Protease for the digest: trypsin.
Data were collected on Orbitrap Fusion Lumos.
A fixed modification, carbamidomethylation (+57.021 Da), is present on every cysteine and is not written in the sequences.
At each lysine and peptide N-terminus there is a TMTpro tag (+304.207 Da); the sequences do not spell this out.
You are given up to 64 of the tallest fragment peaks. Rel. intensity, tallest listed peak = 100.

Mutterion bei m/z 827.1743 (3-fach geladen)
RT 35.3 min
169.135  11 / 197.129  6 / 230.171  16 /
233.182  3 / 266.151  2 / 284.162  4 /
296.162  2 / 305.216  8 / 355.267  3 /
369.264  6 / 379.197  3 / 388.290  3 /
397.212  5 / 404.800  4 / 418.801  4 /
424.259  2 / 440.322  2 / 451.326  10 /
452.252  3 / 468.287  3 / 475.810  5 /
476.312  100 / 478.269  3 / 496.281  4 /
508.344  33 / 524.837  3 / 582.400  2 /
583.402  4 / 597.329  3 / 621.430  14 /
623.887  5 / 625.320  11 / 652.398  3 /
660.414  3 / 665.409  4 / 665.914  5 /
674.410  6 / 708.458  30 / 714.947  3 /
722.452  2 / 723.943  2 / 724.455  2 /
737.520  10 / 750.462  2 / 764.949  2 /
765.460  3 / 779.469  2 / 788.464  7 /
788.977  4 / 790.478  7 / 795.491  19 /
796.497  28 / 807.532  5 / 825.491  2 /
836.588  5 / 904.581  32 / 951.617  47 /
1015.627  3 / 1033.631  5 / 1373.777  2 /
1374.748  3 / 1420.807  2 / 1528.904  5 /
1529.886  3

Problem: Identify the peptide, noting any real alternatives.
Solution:
1. KVDPPTTVEPVSLGK: very high

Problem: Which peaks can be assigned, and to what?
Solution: {"169.135": "PV-28 internal", "197.129": "PV internal", "266.151": "PVS-18 internal", "284.162": "PVS internal", "296.162": "PPT internal", "305.216": "cleaved tag", "369.264": "b1(2+)", "397.212": "PPTT internal", "418.801": "b2(2+)", "451.326": "y1", "476.312": "b3(2+)", "496.281": "PPTTV internal", "508.344": "y2", "524.837": "b4(2+)", "621.430": "y3", "623.887": "b6(2+)", "625.320": "PPTTVE internal", "665.409": "b7-18(2+)", "665.914": "b7-18(2+) M+1", "674.410": "b7(2+)", "708.458": "y4", "714.947": "b8-18(2+)", "723.943": "b8(2+)", "737.520": "b1", "764.949": "y12(2+)", "779.469": "b9-18(2+)", "788.464": "b9(2+)", "807.532": "y5", "836.588": "b2", "904.581": "y6", "951.617": "b3", "1015.627": "y7-18", "1033.631": "y7", "1528.904": "y12"}

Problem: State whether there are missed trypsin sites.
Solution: Yes, 1; the enzyme did not cut after K1.

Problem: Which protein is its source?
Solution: G protein-regulated inducer of neurite outgrowth 1 (Gprin1, Q3UNH4), residues 601 to 615.

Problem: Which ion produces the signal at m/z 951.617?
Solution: You are looking at b3 at m/z 951.617, which corresponds to the first 3 residues (KVD), charge 1+.